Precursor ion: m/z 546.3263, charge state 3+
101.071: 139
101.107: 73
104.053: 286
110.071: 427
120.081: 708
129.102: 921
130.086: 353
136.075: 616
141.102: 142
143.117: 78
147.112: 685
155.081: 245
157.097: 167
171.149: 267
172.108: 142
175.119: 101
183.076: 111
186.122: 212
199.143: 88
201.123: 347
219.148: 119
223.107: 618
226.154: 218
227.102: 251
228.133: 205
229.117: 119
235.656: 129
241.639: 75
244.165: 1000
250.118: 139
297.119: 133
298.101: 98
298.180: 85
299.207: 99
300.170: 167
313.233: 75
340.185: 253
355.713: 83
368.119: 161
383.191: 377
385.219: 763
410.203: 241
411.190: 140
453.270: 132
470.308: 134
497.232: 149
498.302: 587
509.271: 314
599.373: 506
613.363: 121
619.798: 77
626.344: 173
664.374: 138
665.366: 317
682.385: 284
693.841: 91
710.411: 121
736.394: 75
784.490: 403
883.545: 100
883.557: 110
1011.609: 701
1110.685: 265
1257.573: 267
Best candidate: QADIVVGAVGKPELIK
P(correct): 0.90
Chemical formula: C74H129N19O22
Calculated monoisotopic mass: 1635.9560 Da
Precursor mass error: +0.7 ppm
Share of listed intensity explained: 39%
Cleavages seen: 6 of 15
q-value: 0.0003
Precursor neutral mass: 1635.957 Da
Peak labels:
- 101.071: a1
- 101.107: immonium K
- 129.102: y1-H2O
- 130.086: y1-NH3
- 147.112: y1
- 172.108: a2
- 183.076: b2-NH3
- 228.133: internal-VGA
- 297.119: b3-H2O
- 298.101: b3-NH3
- 340.185: internal-PEL
- 410.203: b4-H2O
- 411.190: b4-NH3
- 453.270: internal-PELI
- 509.271: b5-H2O
- 599.373: y5
- 626.344: b6
- 665.366: b7-H2O
- 736.394: b8-H2O
- 784.490: y7
- 883.557: y8
- 1011.609: y10
- 1110.685: y11

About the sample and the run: The protease here was trypsin. Acquisition was done on Q Exactive. The peak lists were processed by MaxQuant, which moves fragments of known charge to their 1+ m/z.